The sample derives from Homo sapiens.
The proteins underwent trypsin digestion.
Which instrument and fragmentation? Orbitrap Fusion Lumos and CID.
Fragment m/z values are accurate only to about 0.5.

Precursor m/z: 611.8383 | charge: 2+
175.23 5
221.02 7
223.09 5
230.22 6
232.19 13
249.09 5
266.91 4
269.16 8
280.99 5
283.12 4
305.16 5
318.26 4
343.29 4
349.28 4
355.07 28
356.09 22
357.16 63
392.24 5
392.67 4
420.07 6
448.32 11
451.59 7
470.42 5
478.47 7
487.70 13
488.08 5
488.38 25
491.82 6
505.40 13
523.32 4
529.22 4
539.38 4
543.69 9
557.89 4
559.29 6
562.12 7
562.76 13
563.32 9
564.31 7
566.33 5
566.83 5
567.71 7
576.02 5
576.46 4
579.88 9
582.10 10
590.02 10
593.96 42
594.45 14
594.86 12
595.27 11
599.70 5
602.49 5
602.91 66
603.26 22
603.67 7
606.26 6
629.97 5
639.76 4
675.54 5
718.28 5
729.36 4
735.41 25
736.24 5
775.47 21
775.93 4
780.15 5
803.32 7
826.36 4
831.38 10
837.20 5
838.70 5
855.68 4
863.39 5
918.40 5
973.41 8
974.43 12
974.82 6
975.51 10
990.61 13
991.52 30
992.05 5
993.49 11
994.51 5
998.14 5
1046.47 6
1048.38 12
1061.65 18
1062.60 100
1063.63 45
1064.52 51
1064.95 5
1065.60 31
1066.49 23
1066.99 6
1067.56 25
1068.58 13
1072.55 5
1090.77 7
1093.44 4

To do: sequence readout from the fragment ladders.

Precursor m/z = 611.8383, charge = 2+, neutral mass = 1221.662 Da.

y series, C-terminal end first, starting from the mass of water plus a proton (19.018):
y1 175.23: +156.21 = R
y2 232.19: +56.96 = G
y4 488.38: +256.19 = a gap consistent with Q + Q
y6 718.28: +229.90 = a gap consistent with D + D, or E + T, or M + V
y7 831.38: +113.10 = L/I
MH+ minus the last y ion: 391.29 = S with the terminal +304.21

b-ion ladder, read starting at the N-terminus, from a single proton (1.007):
b1 392.24: +391.23 = S with the terminal +304.21
b2 505.40: +113.16 = L/I
b4 735.41: +230.01 = a gap consistent with D + D, or E + T, or M + V
b6 991.52: +256.11 = a gap consistent with Q + Q
Delta (MH+ - H2O - last b): 213.14 = a gap consistent with G + R, or N + V

From these steps alone: [TMTpro]-SL{230.01}{256.11}GR. L is written for L/I.

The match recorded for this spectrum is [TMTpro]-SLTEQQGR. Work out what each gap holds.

TE weighs 230.090, for the gap of 230.01.
QQ weighs 256.117, for the gap of 256.11.
Total: 1221.664 Da calculated, 1221.662 Da from the precursor.

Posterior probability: 0.99
Peak labels: 175.23 (y1) | 232.19 (y2) | 343.29 (y3-NH3) | 392.24 (b1) | 488.38 (y4) | 505.40 (b2) | 602.91 (parent-H2O++) | 718.28 (y6) | 735.41 (b4) | 736.24 (b4 isotope) | 831.38 (y7) | 974.43 (b6-NH3) | 991.52 (b6)